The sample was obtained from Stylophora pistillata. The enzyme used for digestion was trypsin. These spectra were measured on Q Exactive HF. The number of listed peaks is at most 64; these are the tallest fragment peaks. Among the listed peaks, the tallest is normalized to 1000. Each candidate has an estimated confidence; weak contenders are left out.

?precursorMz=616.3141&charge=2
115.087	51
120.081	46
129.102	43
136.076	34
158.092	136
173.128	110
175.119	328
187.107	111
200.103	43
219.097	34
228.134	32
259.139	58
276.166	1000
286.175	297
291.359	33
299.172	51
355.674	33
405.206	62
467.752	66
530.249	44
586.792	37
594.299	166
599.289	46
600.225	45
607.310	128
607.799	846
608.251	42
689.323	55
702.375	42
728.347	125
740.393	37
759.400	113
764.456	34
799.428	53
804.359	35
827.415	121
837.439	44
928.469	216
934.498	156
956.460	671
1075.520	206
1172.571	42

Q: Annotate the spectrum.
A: 175.119: y1 +R, 276.166: y2 +T, 405.206: y3 +E, 702.375: y6 +PTV, 759.400: y7 +G, 1075.520: y10 +GC(cam)V, 530.249: b5, 728.347: b7 +PT, 827.415: b8 +V, 956.460: b9 +E, 158.092: y1-NH3, 259.139: y2-NH3, 355.674: b7-H2O^2+, 799.428: a8, 928.469: a9, 607.310: precursor-H2O^2+, 607.799: precursor-NH3^2+

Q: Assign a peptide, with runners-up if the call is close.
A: {"RGC(cam)VGPTVETR": 0.99}

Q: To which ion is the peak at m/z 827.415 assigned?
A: Ion: b8. m/z: 827.415. Corresponds to the first 8 residues (RGCVGPTV), charge 1+.

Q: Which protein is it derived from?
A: Thrombospondin-like protein (M1TA62), residues 207 to 217.

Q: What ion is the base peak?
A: The peak at m/z 276.166 comes from y2, that is, the last 2 residues (TR), charge 1+.

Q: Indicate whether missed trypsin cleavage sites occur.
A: 1 in total, after R1.